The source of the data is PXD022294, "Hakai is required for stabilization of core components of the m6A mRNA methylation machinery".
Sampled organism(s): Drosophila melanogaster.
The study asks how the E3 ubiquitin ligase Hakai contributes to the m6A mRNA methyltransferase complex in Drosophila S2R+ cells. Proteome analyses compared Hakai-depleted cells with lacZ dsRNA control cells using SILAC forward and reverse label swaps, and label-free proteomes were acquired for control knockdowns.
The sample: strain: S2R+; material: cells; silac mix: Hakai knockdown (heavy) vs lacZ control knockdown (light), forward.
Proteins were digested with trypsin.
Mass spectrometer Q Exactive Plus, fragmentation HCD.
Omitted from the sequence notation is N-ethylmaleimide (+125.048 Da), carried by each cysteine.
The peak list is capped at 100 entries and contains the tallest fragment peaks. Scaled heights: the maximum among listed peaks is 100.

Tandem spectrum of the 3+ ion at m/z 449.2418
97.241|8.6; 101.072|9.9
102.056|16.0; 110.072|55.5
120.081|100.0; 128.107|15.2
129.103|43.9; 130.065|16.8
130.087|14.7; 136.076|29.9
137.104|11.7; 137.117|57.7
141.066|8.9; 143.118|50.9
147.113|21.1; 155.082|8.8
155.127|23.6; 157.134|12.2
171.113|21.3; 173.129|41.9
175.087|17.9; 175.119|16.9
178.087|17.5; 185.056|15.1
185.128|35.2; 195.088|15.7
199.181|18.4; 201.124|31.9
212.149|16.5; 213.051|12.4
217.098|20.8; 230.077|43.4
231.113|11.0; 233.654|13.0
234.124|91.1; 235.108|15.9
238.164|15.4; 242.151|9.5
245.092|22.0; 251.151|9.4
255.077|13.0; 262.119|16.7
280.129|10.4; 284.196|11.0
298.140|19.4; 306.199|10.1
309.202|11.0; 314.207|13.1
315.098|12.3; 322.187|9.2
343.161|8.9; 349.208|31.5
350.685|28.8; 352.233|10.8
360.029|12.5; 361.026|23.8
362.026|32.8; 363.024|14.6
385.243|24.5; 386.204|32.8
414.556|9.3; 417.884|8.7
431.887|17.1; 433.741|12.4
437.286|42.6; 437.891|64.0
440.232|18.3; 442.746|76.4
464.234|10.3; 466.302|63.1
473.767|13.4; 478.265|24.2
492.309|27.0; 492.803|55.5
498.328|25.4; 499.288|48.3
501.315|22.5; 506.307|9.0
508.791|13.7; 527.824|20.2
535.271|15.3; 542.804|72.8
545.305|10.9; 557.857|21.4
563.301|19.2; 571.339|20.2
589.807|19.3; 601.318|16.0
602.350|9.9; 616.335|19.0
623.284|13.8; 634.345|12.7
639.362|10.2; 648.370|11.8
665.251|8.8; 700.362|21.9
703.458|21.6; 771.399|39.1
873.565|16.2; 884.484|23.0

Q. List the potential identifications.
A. NFSIIAHVDHGK(+8)
Est. probability: 99%

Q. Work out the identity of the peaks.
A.
110.07: Imm-H
120.08: Imm-F
137.12: y1-H2O
155.13: y1
212.15: y2
234.12: a2
245.09: b2-NH3
262.12: b2
314.21: int(SII)
322.19: int(IAH)
349.21: y3
350.69: y6++
385.24: int(SIIA)
386.20: y7++
433.74: y8-H2O++
442.75: y8++
464.23: y4
499.29: y9++
542.80: y10++
563.30: y5
616.34: y11++
700.36: y6
771.40: y7
884.48: y8

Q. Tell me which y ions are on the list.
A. y1, y2, y3, y4, y5, y6, y7, y8, y9, y10 and y11.

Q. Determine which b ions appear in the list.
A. b2.

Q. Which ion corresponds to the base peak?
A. m/z 120.081 is due to Imm-F, that is, the immonium ion of phenylalanine.